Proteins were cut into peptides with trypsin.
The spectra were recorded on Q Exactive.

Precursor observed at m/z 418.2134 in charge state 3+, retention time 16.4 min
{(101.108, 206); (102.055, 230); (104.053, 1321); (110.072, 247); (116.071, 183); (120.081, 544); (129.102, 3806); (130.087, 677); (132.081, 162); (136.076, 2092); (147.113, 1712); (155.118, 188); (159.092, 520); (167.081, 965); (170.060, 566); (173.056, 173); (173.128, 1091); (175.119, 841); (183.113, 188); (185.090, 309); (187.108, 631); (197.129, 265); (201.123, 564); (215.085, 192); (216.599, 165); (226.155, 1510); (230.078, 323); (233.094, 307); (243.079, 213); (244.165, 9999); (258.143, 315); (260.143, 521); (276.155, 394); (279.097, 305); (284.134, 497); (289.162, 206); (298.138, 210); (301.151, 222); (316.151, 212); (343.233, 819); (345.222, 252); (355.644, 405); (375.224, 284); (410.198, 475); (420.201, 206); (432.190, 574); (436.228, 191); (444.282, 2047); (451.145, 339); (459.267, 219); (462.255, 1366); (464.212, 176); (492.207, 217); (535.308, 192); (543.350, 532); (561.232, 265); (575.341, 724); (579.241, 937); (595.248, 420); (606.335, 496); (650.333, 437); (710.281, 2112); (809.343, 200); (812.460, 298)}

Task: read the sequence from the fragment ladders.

Charge 3+ and m/z 418.2134 put the neutral mass of the precursor at 1251.618 Da.

In the y series, reading runs from the C-terminus and begins at water plus a proton (19.018):
y1 147.113: +128.095 = K
y2 244.165: +97.052 = P
y3 343.233: +99.068 = V
y4 444.282: +101.049 = T
y5 543.350: +99.068 = V
End of the y ladder to MH+: 709.28 = an open gap

b series, read from the N-terminus, beginning at a proton (1.007):
b2 260.143: +259.136 = maybe K + M; order not shown
b4 432.190: +172.047 = maybe D + G; order not shown
b5 595.248: +163.058 = Y
b6 710.281: +115.033 = D
b7 809.343: +99.062 = V

The steps fix [gap 259.136][gap 172.047]YDVTVPK, where a mass stands for residues that they leave open.

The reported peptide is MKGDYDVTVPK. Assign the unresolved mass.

259.136 Da is MK, whose residues add up to 259.135.
172.047 Da is GD, whose residues add up to 172.048.
The whole peptide comes to 1251.617 Da, against 1251.618 measured.

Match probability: 99%
Labelled peaks: 101.108 -> Imm-K; 104.053 -> Imm-M; 129.102 -> y1-18; 130.087 -> y1-17; 136.076 -> Imm-Y; 147.113 -> y1; 173.056 -> internal GD; 173.128 -> internal VT-28; 183.113 -> internal VT-18; 197.129 -> internal VP; 201.123 -> internal VT; 216.599 -> b4^2; 226.155 -> y2-18; 244.165 -> y2; 260.143 -> b2; 279.097 -> internal DY; 298.138 -> internal DVT-18; 301.151 -> internal KGD; 316.151 -> internal DVT; 343.233 -> y3; 355.644 -> b6^2; 432.190 -> b4; 444.282 -> y4; 451.145 -> internal GDYD; 464.212 -> internal KGDY; 543.350 -> y5; 595.248 -> b5; 710.281 -> b6; 809.343 -> b7